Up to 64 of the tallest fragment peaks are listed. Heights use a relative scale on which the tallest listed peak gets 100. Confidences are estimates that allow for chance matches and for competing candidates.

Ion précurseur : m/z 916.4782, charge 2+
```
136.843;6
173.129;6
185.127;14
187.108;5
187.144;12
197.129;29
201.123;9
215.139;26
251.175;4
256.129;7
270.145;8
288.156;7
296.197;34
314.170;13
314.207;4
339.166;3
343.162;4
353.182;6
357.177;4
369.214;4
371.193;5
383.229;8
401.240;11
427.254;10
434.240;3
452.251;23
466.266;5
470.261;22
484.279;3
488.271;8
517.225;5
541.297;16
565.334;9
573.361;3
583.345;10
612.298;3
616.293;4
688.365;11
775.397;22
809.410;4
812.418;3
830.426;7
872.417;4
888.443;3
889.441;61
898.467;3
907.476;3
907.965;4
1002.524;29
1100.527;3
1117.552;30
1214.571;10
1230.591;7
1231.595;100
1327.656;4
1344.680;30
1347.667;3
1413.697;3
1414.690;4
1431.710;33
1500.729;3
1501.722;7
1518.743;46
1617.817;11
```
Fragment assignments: 185.127 -> y1; 314.170 -> y2; 427.254 -> y3; 541.297 -> y4; 688.365 -> y5; 775.397 -> y6; 889.441 -> y7; 1002.524 -> y8; 1117.552 -> y9; 1231.595 -> y10; 1344.680 -> y11; 1431.710 -> y12; 1518.743 -> y13; 1617.817 -> y14; 809.410 -> y14++; 215.139 -> b2; 314.207 -> b3; 401.240 -> b4; 488.271 -> b5; 830.426 -> b8; 872.417 -> y7-NH3; 1100.527 -> y9-NH3; 1214.571 -> y10-NH3; 1327.656 -> y11-NH3; 1413.697 -> y12-H2O; 1414.690 -> y12-NH3; 1500.729 -> y13-H2O; 1501.722 -> y13-NH3; 197.129 -> b2-H2O; 296.197 -> b3-H2O; 383.229 -> b4-H2O; 470.261 -> b5-H2O; 583.345 -> b6-H2O; 812.418 -> b8-H2O; 187.144 -> a2; 907.476 -> p-H2O++; 907.965 -> p-NH3++; 173.129 -> internal TV-CO; 187.108 -> internal VS; 201.123 -> internal TV; 270.145 -> internal TVS-H2O; 288.156 -> internal TVS; 339.166 -> internal NLE-H2O; 343.162 -> internal IND; 357.177 -> internal NLE
Best hit: ITVSSINDINSFNLER(+10)
Estimated confidence: near certain, 99%
Mods: a heavy SILAC label on R16; Chemical formula: C72[13C]6H128N18[15N]4O28; Backbone bonds with an ion: 14 of 15; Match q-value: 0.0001; Source protein: IGF-II mRNA-binding protein, isoform L (Imp, M9NF14); Order not fixed by the main ion series: I1-T2

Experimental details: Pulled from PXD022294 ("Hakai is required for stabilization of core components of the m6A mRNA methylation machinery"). The sample was taken from Drosophila melanogaster. Sample conditions: strain: S2R+; material: cells; silac mix: Hakai knockdown (heavy) vs lacZ control knockdown (light), forward. Proteolysis was carried out with trypsin. Fragmentation by HCD; spectra measured on Q Exactive Plus.